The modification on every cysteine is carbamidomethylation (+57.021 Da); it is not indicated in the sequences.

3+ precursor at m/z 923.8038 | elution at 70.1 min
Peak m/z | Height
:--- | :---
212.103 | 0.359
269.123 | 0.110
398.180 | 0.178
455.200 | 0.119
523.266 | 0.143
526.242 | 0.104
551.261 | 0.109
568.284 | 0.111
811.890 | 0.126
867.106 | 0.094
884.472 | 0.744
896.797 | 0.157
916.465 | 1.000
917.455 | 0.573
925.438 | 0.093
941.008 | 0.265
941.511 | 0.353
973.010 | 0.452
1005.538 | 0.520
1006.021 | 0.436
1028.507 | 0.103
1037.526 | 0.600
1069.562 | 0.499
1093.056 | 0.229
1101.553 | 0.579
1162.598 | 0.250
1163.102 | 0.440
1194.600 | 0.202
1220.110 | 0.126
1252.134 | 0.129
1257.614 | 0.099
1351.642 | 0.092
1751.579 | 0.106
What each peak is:
269.123	int(GPN)
398.180	int(PNW)
455.200	int(GPNW)
551.261	b5-NH3
568.284	b5
916.465	y15++
941.008	y16-CH4SO++
941.511	y16-CH4SO++ 13C
973.010	y16++
1037.526	y17++
1069.562	y18-CH4SO++
1101.553	y18++
1162.598	y19-CH4SO++
1163.102	y19-CH4SO++ 13C
1194.600	y19++
1351.642	y11
Top candidate: LGPNWQELPINRPVCPYM[Oxidation]SLVNR
Assignment confidence: probable, 90%
Also possible: none
Modifications: oxidation on M18; Chemical formula: C123H193N35O34S2; Intensity explained: 56%; Bonds covered: 6 of 22; Protein: Catalase (ASPBRDRAFT_35995, A0A1L9UYS1); Residues whose order the peaks leave open: L1-N4, P9-R12, P13-R23

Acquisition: Organism: Aspergillus brasiliensis CBS 101740. Sample details: strain: CBS 101740; material: conidia; treatment: untreated control; dose: 0 J/cm2. Proteins were digested with trypsin. What were the spectra measured on? Q Exactive HF.